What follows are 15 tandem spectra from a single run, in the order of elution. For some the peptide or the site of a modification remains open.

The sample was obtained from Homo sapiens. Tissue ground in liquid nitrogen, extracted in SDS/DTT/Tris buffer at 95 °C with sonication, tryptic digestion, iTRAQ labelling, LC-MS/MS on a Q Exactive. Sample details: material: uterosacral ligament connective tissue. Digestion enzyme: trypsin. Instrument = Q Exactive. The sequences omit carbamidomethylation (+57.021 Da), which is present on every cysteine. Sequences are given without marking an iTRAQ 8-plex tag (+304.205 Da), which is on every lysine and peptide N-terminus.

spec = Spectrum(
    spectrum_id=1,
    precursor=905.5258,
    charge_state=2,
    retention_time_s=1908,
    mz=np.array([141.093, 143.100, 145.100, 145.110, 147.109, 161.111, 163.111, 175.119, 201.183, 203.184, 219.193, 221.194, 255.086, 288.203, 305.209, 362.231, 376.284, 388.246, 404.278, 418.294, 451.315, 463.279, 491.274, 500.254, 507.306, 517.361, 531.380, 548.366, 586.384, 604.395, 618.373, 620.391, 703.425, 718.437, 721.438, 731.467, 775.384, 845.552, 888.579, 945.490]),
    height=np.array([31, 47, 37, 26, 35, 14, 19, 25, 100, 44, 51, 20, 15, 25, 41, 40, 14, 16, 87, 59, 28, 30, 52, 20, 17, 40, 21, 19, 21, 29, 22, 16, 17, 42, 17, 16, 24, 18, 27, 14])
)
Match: TTITPQEINGK, possible, 50%
Fragment ions: 451.315 (y1), 507.306 (b2), 620.391 (b3), 703.425 (b4-H2O), 718.437 (y4-NH3), 721.438 (b4)

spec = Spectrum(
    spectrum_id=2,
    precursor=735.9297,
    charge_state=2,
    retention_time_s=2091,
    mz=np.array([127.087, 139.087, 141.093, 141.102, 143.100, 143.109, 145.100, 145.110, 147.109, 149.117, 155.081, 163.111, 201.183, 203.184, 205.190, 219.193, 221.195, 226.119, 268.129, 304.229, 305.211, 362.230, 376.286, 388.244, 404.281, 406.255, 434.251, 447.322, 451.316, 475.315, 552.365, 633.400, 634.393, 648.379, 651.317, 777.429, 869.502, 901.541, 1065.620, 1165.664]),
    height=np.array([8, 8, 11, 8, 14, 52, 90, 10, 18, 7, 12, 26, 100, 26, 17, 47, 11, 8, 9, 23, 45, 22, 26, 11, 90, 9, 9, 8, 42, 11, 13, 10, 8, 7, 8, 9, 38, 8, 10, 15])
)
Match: TIEELEK picked at isotope +1, possible, 45%
Fragment ions: 305.211 (whole tag), 406.255 (b1), 451.316 (y1), 648.379 (b3), 777.429 (b4)

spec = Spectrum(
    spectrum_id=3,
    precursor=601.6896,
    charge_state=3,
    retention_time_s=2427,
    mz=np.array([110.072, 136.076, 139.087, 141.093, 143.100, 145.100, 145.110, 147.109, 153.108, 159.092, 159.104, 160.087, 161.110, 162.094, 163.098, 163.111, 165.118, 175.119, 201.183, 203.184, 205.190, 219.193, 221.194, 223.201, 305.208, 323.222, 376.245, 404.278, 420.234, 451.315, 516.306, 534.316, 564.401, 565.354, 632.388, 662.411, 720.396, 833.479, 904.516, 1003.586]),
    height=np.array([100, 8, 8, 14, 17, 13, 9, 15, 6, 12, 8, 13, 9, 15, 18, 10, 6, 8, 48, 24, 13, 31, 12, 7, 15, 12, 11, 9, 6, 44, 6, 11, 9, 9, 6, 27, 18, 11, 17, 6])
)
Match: AGTWLAVHPNK picked at isotope +1, confident, 99%
Modified residues: only the fixed ones
Fragment ions: 110.072 (imm H), 159.092 (imm W), 376.245 (b1), 451.315 (y1), 516.306 (b3-H2O), 534.316 (b3), 565.354 (y2), 662.411 (y3), 720.396 (b4), 833.479 (b5), 904.516 (b6), 1003.586 (b7)

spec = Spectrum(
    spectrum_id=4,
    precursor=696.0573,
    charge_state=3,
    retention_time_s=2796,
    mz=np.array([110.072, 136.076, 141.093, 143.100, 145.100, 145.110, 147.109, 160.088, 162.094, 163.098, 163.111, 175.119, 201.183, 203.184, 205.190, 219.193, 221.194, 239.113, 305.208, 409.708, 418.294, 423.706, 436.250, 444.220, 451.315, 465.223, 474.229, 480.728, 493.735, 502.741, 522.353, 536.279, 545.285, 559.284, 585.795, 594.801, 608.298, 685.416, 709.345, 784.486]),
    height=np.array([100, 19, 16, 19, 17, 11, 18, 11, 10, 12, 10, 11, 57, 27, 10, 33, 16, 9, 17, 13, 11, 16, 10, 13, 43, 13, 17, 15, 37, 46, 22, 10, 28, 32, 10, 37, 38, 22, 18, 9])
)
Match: MGDTHTGLALVYAK picked at isotope +1, confident, 99%
Modified residues: only the fixed ones
Fragment ions: 110.072 (imm H), 136.076 (imm Y), 239.113 (int. TH), 423.706 (b5 2+), 436.250 (b1), 451.315 (y1), 465.223 (b6-H2O 2+), 474.229 (b6 2+), 493.735 (b7-H2O 2+), 502.741 (b7 2+), 522.353 (y2), 559.284 (b8 2+), 585.795 (b9-H2O 2+), 594.801 (b9 2+), 608.298 (b3), 685.416 (y3), 709.345 (b4), 784.486 (y4)

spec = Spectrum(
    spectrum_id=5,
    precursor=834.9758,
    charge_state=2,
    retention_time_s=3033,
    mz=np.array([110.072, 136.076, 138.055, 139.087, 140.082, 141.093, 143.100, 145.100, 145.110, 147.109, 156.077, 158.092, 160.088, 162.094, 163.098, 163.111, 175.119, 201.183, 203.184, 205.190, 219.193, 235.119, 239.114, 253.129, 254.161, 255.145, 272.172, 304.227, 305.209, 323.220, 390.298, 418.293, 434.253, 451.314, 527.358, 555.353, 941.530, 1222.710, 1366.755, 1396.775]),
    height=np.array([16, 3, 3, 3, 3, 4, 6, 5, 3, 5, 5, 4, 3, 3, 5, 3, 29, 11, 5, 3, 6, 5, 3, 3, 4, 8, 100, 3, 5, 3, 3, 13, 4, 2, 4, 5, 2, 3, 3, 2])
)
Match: LHTLGDNLLDPR picked at isotope +1, likely, 65%
Fragment ions: 110.072 (imm H), 158.092 (y1-NH3), 175.119 (y1), 239.114 (int. HT), 254.161 (y2-H2O), 255.145 (y2-NH3), 272.172 (y2), 390.298 (a1), 418.293 (b1), 527.358 (a2), 555.353 (b2), 941.530 (b6), 1396.775 (b10)

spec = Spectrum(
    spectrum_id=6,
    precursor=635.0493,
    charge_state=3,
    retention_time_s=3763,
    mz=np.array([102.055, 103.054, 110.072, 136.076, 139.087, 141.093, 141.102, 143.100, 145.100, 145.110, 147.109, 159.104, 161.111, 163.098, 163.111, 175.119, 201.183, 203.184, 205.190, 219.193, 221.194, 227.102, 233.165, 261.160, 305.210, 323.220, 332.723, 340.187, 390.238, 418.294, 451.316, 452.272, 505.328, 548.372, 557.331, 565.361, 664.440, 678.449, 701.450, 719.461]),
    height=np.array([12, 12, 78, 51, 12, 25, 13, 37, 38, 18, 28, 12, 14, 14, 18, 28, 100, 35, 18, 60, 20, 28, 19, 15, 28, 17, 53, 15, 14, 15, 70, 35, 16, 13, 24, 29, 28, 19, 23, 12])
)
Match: FLLFGIQDGKR picked at isotope +1, probable, 95%
Modified residues: only the fixed ones
Fragment ions: 175.119 (y1), 305.210 (whole tag), 332.723 (y3 2+), 390.238 (y4 2+), 452.272 (b1), 565.361 (b2), 664.440 (y3), 678.449 (b3)

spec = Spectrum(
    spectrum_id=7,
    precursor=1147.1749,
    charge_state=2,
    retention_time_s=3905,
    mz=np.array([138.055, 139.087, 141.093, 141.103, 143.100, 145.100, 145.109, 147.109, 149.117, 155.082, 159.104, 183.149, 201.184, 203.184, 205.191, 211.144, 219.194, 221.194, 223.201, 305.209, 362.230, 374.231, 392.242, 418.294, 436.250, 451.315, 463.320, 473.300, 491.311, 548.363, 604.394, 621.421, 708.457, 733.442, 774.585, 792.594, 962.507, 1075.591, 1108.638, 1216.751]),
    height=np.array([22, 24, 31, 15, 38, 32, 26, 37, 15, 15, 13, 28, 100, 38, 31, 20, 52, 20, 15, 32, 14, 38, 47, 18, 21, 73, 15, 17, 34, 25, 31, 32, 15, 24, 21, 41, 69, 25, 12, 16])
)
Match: SVLEGGDIPLQGLSGLK picked at isotope +2, confident, 99%
Modified residues: only the fixed ones
Fragment ions: 305.209 (whole tag), 392.242 (b1), 451.315 (y1), 463.320 (a2), 473.300 (b2-H2O), 491.311 (b2), 604.394 (b3), 621.421 (y3), 708.457 (y4), 733.442 (b4), 962.507 (b7), 1075.591 (b8), 1216.751 (y9)

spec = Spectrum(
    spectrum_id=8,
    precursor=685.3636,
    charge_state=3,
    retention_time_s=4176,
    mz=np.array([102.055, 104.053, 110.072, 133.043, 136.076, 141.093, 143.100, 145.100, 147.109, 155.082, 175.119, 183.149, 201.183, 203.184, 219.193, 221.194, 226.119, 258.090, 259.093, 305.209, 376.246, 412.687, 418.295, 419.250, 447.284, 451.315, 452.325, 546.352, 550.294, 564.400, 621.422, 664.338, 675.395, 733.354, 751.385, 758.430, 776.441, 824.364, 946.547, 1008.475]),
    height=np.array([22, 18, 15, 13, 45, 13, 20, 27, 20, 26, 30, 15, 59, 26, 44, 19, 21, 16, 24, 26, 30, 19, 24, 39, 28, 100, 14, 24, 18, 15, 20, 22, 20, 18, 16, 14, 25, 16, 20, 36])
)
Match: AAVETLGVPCFLGGMAR picked at isotope +1, confident, 99%
Modified residues: only the fixed ones
Fragment ions: 102.055 (imm E), 104.053 (imm M), 133.043 (imm C(cam)), 175.119 (y1), 305.209 (whole tag), 376.246 (b1), 447.284 (b2), 546.352 (b3), 675.395 (b4), 751.385 (y7), 758.430 (b5-H2O), 776.441 (b5), 946.547 (b7), 1008.475 (y9)

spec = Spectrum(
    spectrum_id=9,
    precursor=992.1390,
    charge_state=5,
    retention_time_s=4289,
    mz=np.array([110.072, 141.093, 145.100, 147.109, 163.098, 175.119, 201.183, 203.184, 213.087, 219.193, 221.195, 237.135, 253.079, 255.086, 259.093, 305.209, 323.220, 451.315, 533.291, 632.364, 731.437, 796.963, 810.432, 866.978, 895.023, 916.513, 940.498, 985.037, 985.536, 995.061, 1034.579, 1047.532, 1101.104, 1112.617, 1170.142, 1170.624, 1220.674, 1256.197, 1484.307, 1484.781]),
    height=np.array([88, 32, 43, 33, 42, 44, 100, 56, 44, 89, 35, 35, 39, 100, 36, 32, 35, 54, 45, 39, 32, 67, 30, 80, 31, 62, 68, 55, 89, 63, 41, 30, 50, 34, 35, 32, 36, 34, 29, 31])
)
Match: NNVVSVNKEPVAEPDIMATN[Deamidated]GVVHVITNVLQPPANRPQER picked at isotope +1, likely, 65% or NNVVSVNKEPVAEPDIMATNGVVHVITNVLQPPANRPQER picked at isotope +2, unlikely, 20%
Fragment ions, taking the likeliest candidate: 110.072 (imm H), 175.119 (y1), 213.087 (int. PD), 237.135 (int. VH), 533.291 (b2), 632.364 (b3), 731.437 (b4), 796.963 (b9 2+), 810.432 (y14 2+), 866.978 (y15 2+), 895.023 (b11 2+), 916.513 (y16 2+), 985.037 (y17 2+), 985.536 (y17 2+ isotope), 995.061 (b13 2+), 1034.579 (y18 2+), 1047.532 (y9-NH3), 1101.104 (b15 2+), 1112.617 (y20 2+), 1170.142 (y21 2+), 1220.674 (y22 2+), 1256.197 (y23 2+)

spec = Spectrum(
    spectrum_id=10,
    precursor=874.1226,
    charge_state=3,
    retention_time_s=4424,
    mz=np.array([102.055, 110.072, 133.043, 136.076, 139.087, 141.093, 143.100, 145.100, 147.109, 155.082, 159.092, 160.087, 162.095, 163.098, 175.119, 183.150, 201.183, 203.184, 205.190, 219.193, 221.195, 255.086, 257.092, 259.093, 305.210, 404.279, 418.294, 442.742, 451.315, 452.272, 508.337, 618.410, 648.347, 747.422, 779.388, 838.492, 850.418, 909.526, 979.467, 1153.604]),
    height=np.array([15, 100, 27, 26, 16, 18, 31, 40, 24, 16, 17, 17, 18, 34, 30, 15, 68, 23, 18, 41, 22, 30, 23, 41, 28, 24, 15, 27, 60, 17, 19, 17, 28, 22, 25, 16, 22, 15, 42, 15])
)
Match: AELQ[Deamidated]HIATDDNLVFTVPEFR, unlikely, 30%
Fragment ions: 102.055 (imm E), 110.072 (imm H), 175.119 (y1), 305.210 (whole tag), 442.742 (b5 2+), 747.422 (b4)

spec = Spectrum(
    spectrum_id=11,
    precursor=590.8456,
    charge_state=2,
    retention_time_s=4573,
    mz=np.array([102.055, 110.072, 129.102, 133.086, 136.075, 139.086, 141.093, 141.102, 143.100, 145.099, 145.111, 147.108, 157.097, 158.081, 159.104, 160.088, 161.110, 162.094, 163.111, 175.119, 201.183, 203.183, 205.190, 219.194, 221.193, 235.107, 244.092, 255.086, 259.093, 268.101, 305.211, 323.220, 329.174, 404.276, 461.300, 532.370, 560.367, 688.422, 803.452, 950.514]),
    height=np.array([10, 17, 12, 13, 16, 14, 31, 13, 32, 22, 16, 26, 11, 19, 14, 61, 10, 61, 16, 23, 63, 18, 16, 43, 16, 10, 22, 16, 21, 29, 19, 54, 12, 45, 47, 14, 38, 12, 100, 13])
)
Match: VGVQDFVL, confident, 98%
Modified residues: only the fixed ones
Specificity: one end was not made by the enzyme
Fragment ions: 305.211 (whole tag), 404.276 (b1), 461.300 (b2), 532.370 (a3), 560.367 (b3), 688.422 (b4), 803.452 (b5), 950.514 (b6)

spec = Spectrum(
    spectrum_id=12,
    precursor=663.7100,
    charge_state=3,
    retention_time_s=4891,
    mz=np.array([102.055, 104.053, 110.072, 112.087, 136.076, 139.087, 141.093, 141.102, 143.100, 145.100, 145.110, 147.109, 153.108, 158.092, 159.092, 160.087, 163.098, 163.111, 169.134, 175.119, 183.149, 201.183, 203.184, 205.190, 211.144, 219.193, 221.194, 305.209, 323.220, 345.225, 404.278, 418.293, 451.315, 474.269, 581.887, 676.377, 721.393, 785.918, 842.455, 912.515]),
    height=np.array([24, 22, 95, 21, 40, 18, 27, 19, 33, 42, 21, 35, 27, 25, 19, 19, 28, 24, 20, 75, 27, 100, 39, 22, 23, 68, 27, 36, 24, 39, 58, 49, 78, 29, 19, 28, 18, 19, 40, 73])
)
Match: LEEMLRPLVEEGLR picked at isotope +1, confident, 99%
Modified residues: only the fixed ones
Fragment ions: 102.055 (imm E), 104.053 (imm M), 112.087 (imm R-NH3), 158.092 (y1-NH3), 175.119 (y1), 345.225 (y3), 418.293 (b1), 474.269 (y4), 676.377 (b3), 721.393 (y12 2+), 785.918 (y13 2+), 842.455 (b12-NH3 2+), 912.515 (y8)

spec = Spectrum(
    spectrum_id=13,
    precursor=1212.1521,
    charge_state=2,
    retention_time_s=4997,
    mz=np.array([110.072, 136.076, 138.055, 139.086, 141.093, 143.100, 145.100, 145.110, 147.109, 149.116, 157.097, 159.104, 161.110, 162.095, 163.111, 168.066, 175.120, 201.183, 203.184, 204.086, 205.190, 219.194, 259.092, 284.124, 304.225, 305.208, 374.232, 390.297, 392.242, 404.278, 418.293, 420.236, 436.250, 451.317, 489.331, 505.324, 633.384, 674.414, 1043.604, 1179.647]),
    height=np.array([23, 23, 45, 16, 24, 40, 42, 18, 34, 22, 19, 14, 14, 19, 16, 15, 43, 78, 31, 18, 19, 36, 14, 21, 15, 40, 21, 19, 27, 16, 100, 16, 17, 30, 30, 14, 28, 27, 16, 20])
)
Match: LAGQLESM[Oxidation]NDVEELTALLR picked at isotope +1, likely, 65%
Fragment ions: 175.120 (y1), 305.208 (whole tag), 390.297 (a1), 418.293 (b1), 489.331 (b2), 674.414 (b4), 1043.604 (y9)

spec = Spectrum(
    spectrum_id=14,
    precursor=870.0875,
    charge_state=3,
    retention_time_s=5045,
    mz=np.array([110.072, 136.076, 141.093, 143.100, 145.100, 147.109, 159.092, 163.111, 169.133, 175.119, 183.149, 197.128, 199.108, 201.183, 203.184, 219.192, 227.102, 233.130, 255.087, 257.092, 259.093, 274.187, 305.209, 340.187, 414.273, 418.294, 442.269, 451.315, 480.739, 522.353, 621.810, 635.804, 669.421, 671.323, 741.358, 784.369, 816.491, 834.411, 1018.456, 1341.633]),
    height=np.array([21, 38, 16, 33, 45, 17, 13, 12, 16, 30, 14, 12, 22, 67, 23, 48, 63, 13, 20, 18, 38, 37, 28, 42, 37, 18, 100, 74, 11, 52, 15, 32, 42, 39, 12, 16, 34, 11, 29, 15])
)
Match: FCEYNPVEVSMLTCLADVR picked at isotope +1, likely, 70%
Fragment ions: 136.076 (imm Y), 175.119 (y1), 274.187 (y2), 741.358 (b3), 834.411 (y7), 1018.456 (b5)

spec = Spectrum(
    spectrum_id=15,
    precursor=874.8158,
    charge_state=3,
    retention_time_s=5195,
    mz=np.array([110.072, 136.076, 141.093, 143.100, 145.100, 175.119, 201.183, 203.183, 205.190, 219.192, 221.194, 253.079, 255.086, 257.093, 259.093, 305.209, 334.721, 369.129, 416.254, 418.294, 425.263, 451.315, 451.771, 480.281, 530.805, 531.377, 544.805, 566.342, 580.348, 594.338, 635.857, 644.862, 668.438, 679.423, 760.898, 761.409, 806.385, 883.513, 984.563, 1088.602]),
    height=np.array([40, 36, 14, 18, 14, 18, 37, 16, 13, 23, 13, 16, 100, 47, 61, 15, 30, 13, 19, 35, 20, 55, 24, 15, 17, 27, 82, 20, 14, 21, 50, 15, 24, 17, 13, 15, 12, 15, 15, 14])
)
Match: LLHYAGEVTYSVTGFLDK picked at isotope +1, confident, 99%
Modified residues: only the fixed ones
Fragment ions: 110.072 (imm H), 136.076 (imm Y), 305.209 (whole tag), 334.721 (b3 2+), 416.254 (b4 2+), 418.294 (b1), 451.315 (y1), 451.771 (b5 2+), 480.281 (b6 2+), 531.377 (b2), 544.805 (b7 2+), 566.342 (y2), 594.338 (b8 2+), 635.857 (b9-H2O 2+), 644.862 (b9 2+), 668.438 (b3), 679.423 (y3), 760.898 (b11-H2O 2+), 883.513 (y5), 984.563 (y6), 1088.602 (b7)